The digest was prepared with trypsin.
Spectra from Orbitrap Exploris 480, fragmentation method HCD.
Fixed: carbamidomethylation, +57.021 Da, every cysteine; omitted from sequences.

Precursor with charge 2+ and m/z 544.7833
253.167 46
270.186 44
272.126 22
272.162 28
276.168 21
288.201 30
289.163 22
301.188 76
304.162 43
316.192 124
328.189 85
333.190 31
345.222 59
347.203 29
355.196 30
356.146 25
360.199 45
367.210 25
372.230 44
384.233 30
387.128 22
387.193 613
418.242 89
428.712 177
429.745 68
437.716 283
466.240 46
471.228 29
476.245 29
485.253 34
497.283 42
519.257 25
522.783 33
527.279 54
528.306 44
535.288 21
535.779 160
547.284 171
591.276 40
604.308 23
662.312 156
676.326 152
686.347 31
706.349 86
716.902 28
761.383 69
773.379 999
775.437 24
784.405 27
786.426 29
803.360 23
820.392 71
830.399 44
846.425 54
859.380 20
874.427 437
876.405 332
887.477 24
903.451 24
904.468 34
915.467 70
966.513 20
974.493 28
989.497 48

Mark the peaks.
276.168  y2 +TR
347.203  y3 +A
418.242  y4 +A
547.284  y5 +E
676.326  y6 +E
773.379  y7 +P
387.193  y7 2+
874.427  y8 +T
437.716  y8 2+
428.712  y8-H2O 2+
485.253  y9-H2O 2+
535.779  precursor-H2O 2+
272.126  int(EAA)
356.146  int(PEE)

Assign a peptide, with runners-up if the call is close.
TLTPEEAATR
Confidence: very high
Further peaks fit a co-eluting peptide: LRNPASFER/2 at m/z 545.29, with y2 304.162, b3 384.233, y6 706.349, b7 786.426, y7 820.392, b8 915.467